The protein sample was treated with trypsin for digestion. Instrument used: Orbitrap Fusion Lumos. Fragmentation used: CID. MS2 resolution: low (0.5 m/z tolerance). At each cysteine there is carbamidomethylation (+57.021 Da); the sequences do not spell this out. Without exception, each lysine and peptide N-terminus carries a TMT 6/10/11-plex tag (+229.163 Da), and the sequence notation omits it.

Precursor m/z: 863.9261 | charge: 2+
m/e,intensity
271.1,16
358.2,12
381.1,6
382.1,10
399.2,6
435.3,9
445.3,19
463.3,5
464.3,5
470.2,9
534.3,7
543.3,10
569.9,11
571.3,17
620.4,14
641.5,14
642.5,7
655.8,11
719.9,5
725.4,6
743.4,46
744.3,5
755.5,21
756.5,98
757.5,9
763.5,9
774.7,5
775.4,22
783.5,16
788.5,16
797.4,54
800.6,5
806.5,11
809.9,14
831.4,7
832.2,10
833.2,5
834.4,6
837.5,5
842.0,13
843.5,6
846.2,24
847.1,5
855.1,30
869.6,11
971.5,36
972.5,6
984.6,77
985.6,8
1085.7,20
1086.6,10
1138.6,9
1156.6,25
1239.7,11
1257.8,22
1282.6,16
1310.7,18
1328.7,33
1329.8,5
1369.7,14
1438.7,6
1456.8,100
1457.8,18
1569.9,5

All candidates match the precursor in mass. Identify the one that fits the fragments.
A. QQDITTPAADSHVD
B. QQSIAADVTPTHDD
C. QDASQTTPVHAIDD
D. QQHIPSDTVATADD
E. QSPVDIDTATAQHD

Best fit: E
b and y ions that find a matching peak: 3 for A, 4 for B, 4 for C, 4 for D and 21 for E.

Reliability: 99%
Assignments: 271.1 -> y2, 358.2 -> b1, 381.1 -> y3-H2O, 382.1 -> y3-NH3, 399.2 -> y3, 445.3 -> b2, 470.2 -> y4, 571.3 -> y5, 641.5 -> b4, 725.4 -> y7-H2O, 743.4 -> y7, 744.3 -> y7 M+1, 756.5 -> b5, 757.5 -> b5 M+1, 797.4 -> b13²⁺, 855.1 -> precursor-H2O²⁺, 869.6 -> b6, 971.5 -> y9, 972.5 -> y9 M+1, 984.6 -> b7, 985.6 -> b7 M+1, 1085.7 -> b8, 1086.6 -> y10, 1138.6 -> b9-H2O, 1156.6 -> b9, 1239.7 -> b10-H2O, 1257.8 -> b10, 1282.6 -> y12, 1310.7 -> b11-H2O, 1328.7 -> b11, 1329.8 -> b11 M+1, 1369.7 -> y13, 1438.7 -> b12-H2O, 1456.8 -> b12, 1457.8 -> b12 M+1